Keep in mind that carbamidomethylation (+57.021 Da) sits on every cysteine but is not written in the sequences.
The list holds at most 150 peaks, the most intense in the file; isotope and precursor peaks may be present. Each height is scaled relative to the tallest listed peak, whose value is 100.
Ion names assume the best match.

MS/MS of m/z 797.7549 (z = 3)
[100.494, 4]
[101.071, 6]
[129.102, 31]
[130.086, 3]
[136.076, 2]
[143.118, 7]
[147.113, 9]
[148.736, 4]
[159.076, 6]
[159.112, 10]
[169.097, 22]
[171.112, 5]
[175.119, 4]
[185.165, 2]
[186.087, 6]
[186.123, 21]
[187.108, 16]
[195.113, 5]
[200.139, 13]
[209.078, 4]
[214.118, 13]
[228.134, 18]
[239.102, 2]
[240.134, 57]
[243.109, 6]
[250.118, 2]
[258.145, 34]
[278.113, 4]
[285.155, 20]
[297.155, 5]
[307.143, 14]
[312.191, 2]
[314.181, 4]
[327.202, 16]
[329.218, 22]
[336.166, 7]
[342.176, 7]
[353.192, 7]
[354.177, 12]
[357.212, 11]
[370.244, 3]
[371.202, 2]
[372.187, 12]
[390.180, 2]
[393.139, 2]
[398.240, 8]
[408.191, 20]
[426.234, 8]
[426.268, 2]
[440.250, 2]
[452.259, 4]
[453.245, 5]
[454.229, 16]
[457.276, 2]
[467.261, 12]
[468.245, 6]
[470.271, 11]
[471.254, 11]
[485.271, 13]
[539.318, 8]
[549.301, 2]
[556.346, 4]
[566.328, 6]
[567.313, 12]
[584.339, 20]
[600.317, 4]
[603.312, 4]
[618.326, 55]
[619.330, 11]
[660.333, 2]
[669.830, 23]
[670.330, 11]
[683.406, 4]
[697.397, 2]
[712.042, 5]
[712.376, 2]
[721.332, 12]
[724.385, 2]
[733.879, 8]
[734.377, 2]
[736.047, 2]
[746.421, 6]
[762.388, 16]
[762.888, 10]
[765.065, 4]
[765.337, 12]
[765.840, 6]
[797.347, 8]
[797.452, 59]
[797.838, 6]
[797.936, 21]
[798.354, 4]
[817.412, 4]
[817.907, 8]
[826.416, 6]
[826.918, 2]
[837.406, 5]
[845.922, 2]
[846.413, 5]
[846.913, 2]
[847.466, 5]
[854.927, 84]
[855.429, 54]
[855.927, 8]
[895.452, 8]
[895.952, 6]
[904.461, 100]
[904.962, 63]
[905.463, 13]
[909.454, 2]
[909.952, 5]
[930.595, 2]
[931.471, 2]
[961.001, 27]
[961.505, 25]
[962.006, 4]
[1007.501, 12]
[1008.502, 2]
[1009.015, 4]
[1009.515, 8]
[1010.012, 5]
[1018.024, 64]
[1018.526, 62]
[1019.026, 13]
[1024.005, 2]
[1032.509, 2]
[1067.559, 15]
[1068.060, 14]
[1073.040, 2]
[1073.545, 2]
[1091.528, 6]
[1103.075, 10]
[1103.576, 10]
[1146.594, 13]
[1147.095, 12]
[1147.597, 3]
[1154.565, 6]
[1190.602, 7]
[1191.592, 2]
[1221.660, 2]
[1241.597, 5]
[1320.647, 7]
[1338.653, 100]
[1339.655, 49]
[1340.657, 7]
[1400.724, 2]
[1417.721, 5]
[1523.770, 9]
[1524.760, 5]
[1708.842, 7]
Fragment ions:
mz,ion
147.113,y1
307.143,y2
408.191,y3
618.326,y5
746.421,y6
847.466,y7
1007.501,y8
1154.565,y9
1241.597,y10
1338.653,y11
669.830,y11 2+
733.879,y12 2+
1523.770,y13
762.388,y13 2+
826.416,y14 2+
1708.842,y15
854.927,y15 2+
904.461,y16 2+
961.001,y17 2+
1018.024,y18 2+
1067.559,y19 2+
712.042,y19 3+
1103.075,y20 2+
1146.594,y21 2+
187.108,b2
258.145,b3
357.212,b4
471.254,b5
584.339,b6
683.406,b7
129.102,y1-H2O
130.086,y1-NH3
390.180,y3-H2O
600.317,y5-H2O
1320.647,y11-H2O
817.412,y14-H2O 2+
817.907,y14-NH3 2+
845.922,y15-H2O 2+
846.413,y15-NH3 2+
895.452,y16-H2O 2+
1009.015,y18-H2O 2+
1009.515,y18-NH3 2+
169.097,b2-H2O
240.134,b3-H2O
453.245,b5-H2O
454.229,b5-NH3
566.328,b6-H2O
567.313,b6-NH3
159.112,a2
329.218,a4
556.346,a6
143.118,internal AV-CO
159.076,internal SA
171.112,internal AV
186.087,internal GQ
186.123,internal GK
200.139,internal NI-CO
214.118,internal VN
228.134,internal NI
243.109,internal GQG
285.155,internal AVN
312.191,internal PIT
314.181,internal QGK
327.202,internal VNI
342.176,internal VGQG
371.202,internal GQGK
372.187,internal SAVN
398.240,internal AVNI
426.268,internal VNIV
721.332,internal PSFCTK
101.071,imm. Q
619.330,y5 isotope
670.330,y11 2+ isotope
712.376,y19 3+ isotope
734.377,y12 2+ isotope
762.888,y13 2+ isotope
826.918,y14 2+ isotope
846.913,y15-NH3 2+ isotope
855.429,y15 2+ isotope
855.927,y15 2+ 2nd isotope
895.952,y16-H2O 2+ isotope
904.962,y16 2+ isotope
905.463,y16 2+ 2nd isotope
961.505,y17 2+ isotope
962.006,y17 2+ 2nd isotope
1008.502,y8 isotope
1010.012,y18-NH3 2+ isotope
1018.526,y18 2+ isotope
1019.026,y18 2+ 2nd isotope
1068.060,y19 2+ isotope
1103.576,y20 2+ isotope
1147.095,y21 2+ isotope
1147.597,y21 2+ 2nd isotope
1339.655,y11 isotope
1340.657,y11 2nd isotope
1524.760,y13 isotope
Rank 1: VSAVNIVGQGKPSFCTKPITCK (very strong, 99%)
Mods: only the fixed ones | Matched intensity: 83% | Bonds covered: 20 of 21 | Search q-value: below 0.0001 | Taxon: Homo sapiens | Residues the ladder does not order: P18-I19

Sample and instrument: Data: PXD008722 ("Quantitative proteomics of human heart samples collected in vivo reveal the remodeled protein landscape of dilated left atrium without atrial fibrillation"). The analysed material came from Homo sapiens. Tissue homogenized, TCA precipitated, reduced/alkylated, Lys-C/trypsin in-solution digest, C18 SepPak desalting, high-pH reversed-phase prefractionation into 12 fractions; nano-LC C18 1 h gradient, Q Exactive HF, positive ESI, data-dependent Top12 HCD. Conditions of this sample: material: right atrium biopsy; clinical group: mitral valve regurgitation; fraction: 6. Peptides were produced with trypsin as the protease. Fragmentation = HCD.